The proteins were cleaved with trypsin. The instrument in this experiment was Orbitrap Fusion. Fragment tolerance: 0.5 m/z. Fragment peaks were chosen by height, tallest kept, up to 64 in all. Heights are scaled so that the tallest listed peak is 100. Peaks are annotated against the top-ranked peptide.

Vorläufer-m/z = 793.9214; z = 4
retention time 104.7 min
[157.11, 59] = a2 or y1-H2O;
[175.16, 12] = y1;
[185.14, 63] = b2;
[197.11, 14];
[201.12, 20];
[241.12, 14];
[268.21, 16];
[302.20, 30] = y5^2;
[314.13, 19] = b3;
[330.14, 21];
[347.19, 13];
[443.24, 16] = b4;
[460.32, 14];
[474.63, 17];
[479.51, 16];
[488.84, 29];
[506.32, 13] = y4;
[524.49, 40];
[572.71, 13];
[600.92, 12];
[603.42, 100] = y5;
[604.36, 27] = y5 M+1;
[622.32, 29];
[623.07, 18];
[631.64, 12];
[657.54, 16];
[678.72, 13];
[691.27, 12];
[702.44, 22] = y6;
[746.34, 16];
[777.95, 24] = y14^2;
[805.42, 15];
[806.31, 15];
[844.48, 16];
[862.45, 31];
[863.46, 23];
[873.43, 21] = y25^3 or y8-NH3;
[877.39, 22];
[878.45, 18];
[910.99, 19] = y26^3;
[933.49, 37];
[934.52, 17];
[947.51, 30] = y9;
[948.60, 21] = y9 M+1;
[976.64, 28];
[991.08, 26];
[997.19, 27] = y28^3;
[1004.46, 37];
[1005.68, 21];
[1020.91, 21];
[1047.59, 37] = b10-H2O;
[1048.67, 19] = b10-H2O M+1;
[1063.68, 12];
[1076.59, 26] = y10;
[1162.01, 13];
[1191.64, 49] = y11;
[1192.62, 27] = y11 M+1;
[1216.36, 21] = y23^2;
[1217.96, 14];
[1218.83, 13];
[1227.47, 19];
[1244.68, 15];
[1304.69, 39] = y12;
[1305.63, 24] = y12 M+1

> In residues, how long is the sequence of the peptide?
Number of residues: 30.

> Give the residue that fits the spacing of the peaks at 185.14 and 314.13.
A difference of 128.99 is observed; it matches glutamate (E), residue mass 129.04.

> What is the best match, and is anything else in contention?
LAEELSVGEHQVAAAIHLLDEGSTVPFIAR 0.99

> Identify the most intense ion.
m/z 603.42 is identified as y5, representing the last 5 residues (PFIAR), charge 1+.

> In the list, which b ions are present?
b2, b3 and b4.

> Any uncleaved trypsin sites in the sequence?
No site was missed.